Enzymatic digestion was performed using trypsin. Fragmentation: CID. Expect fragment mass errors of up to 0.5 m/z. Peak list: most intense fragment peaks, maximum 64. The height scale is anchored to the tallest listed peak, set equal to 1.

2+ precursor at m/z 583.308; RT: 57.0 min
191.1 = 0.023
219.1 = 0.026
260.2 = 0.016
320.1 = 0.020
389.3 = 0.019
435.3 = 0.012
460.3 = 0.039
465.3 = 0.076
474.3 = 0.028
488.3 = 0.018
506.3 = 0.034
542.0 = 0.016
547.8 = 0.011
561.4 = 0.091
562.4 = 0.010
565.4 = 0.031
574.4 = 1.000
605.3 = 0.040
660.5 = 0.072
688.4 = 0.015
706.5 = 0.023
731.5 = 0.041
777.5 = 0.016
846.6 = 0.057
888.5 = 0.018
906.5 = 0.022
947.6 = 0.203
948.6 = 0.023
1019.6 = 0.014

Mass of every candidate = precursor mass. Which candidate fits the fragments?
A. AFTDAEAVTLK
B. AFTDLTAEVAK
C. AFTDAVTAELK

Answer: C (AFTDAVTAELK). Matched b and y ions: 15 for A, 10 for B and 19 for C.

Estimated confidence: 99%
Fragment matches: y2 at 260.2, y3 at 389.3, y4 at 460.3, y5 at 561.4, y6 at 660.5, y7 at 731.5, y8 at 846.6, y9 at 947.6, y9^2 at 474.3, b2 at 219.1, b3 at 320.1, b4 at 435.3, b5 at 506.3, b6 at 605.3, b7 at 706.5, b8 at 777.5, b9 at 906.5, b10 at 1019.6, y9-H2O^2 at 465.3, b5-H2O at 488.3, b7-H2O at 688.4, b9-H2O at 888.5, a2 at 191.1, precursor-H2O^2 at 574.4, y5 iso1 at 562.4, y9 iso1 at 948.6